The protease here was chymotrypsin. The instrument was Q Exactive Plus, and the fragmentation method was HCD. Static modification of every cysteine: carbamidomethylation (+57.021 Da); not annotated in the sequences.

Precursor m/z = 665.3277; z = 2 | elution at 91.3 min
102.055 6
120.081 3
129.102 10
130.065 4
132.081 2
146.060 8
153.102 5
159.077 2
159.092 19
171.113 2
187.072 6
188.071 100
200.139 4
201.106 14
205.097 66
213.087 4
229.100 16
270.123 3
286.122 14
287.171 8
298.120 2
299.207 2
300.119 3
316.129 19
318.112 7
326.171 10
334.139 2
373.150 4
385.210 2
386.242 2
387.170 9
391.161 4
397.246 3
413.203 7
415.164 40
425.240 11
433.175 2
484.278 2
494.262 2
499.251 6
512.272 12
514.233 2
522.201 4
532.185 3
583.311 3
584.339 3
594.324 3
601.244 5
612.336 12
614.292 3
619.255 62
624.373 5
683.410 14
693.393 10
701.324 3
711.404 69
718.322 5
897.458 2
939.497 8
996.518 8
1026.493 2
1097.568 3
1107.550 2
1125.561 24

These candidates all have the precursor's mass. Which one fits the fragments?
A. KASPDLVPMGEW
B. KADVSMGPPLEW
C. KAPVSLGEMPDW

A, which is KASPDLVPMGEW. Totals of matched b and y ions: 14 for A, 5 for B and 3 for C.

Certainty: 99%
Interpreted peaks: y_1 at 205.097, y_2 at 334.139, y_3 at 391.161, y_4 at 522.201, y_5 at 619.255, y_6 at 718.322, b_2 at 200.139, b_3 at 287.171, b_5 at 499.251, b_6 at 612.336, b_7 at 711.404, b_9 at 939.497, b_10 at 996.518, b_11 at 1125.561, y_2-18 at 316.129, y_3-18 at 373.150, y_5-18 at 601.244, b_6-18 at 594.324, b_7-18 at 693.393, b_11-18 at 1107.550, a_6 at 584.339, a_7 at 683.410, a_11 at 1097.568, int. AS at 159.077, int. GE at 187.072, int. PM-28 at 201.106, int. PD at 213.087, int. PM at 229.100, int. PMG at 286.122, int. SPD at 300.119, int. MGE at 318.112, int. PDL at 326.171, int. SPDL at 413.203, int. PMGE at 415.164, int. PDLV at 425.240, E immonium at 102.055, W immonium at 159.092